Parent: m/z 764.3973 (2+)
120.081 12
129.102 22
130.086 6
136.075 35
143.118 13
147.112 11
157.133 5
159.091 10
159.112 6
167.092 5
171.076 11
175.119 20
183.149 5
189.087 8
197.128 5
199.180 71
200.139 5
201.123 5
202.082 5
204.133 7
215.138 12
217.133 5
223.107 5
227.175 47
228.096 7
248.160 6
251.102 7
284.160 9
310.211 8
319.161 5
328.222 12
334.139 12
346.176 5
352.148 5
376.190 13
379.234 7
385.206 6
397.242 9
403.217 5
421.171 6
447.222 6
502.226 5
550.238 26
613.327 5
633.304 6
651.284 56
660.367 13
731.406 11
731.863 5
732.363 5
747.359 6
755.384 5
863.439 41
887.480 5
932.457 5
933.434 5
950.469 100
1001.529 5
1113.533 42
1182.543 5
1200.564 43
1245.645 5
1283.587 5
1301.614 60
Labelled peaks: 175.119 = y1 +R; 376.190 = y3 +SN; 550.238 = y4 +C(+71.04); 651.284 = y5 +T; 863.439 = y7 +VL; 950.469 = y8 +S; 1113.533 = y9 +Y; 1200.564 = y10 +S; 1301.614 = y11 +T; 227.175 = b2 +LL; 328.222 = b3 +T; 932.457 = y8-H2O; 933.434 = y8-NH3; 1182.543 = y10-H2O; 310.211 = b3-H2O; 397.242 = b4-H2O; 199.180 = a2; 755.384 = prec-H2O^2+; 171.076 = internal TS-H2O; 189.087 = internal TS; 197.128 = internal LT-H2O; 202.082 = internal SN; 215.138 = internal LT; 223.107 = internal SY-CO; 251.102 = internal SY; 334.139 = internal TSY-H2O; 352.148 = internal TSY; 136.075 = immonium Y
Rank 1: LLTSYSVLTC(+71.04)SNR [moderate, 75%]

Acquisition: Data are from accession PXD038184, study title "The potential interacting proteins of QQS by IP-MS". Sample organism: Arabidopsis thaliana. Sample conditions: material: anthers; time: flower stage 12-15; extract: immunoprecipitate. The protein sample was treated with trypsin for digestion. Instrument and fragmentation method: LTQ, HCD.